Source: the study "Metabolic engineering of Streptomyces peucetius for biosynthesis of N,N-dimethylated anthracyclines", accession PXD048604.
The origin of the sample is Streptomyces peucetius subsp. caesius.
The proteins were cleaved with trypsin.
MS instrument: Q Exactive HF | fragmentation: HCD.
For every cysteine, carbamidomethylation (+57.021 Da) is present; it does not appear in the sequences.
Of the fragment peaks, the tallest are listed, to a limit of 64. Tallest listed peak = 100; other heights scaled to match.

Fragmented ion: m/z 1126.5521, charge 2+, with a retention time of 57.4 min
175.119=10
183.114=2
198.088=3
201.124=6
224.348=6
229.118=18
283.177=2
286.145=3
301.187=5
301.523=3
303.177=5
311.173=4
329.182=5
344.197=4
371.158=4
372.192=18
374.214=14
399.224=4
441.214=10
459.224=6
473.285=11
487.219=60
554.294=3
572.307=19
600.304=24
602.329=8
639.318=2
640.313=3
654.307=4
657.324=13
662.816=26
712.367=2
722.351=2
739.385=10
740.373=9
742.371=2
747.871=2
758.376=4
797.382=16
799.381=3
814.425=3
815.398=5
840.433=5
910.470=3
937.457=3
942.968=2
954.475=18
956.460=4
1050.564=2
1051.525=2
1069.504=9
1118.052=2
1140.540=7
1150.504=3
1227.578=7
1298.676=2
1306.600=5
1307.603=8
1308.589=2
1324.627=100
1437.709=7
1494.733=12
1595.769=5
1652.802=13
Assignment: (pyro)-QFLDIGTGLPSADNTHEVAQR
Certainty: near certain
Also possible: nothing close
Modified residues: cyclisation to pyroglutamate on the N-terminus
Chemical formula: C97H150N28O34
Calculated monoisotopic mass: 2251.0869 Da
Precursor mass error: +1.2 ppm
Cleavages seen: 18 of 20
Labelled peaks:
ion	m/z
y1	175.119
int LD-CO	201.124
int LD	229.118
y2	303.177
int IGTG	329.182
a3	344.197
int PSAD	371.158
b3	372.192
y3	374.214
int LDIG	399.224
a4	459.224
y4	473.285
b4	487.219
a5	572.307
b5	600.304
y5	602.329
b6-H2O	639.318
y12-NH3++	654.307
b6	657.324
y12++	662.816
y6	739.385
y14++	747.871
b7	758.376
b8-H2O	797.382
b8	815.398
y7	840.433
b9-H2O	910.470
y8-NH3	937.457
y8	954.475
y9	1069.504
y10	1140.540
y11	1227.578
y12-NH3	1307.603
y12	1324.627
y13	1437.709
y14	1494.733
y15	1595.769
y16	1652.802